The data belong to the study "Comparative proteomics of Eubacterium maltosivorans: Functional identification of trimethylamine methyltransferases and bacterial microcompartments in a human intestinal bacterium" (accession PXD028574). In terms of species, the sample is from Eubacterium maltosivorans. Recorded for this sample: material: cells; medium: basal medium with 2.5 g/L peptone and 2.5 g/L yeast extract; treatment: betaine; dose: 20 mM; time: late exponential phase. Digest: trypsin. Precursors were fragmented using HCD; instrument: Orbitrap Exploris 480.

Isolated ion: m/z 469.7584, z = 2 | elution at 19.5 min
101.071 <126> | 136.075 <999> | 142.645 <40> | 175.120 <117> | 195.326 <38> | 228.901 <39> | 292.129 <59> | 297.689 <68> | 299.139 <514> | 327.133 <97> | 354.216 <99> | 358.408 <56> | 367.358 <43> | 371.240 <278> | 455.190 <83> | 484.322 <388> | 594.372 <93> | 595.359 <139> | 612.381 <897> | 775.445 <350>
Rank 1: YYQLPVR, 65% or YYQIPVR, 30%
Observed mass: 937.502 Da
Peak assignments (best match): y1 (175.120), y3 (371.240), y4 (484.322), y5 (612.381), y6 (775.445), b2 (327.133), b3 (455.190), y3-17 (354.216), y5-17 (595.359), a2 (299.139), YQ internal (292.129), imm. Q (101.071), imm. Y (136.075)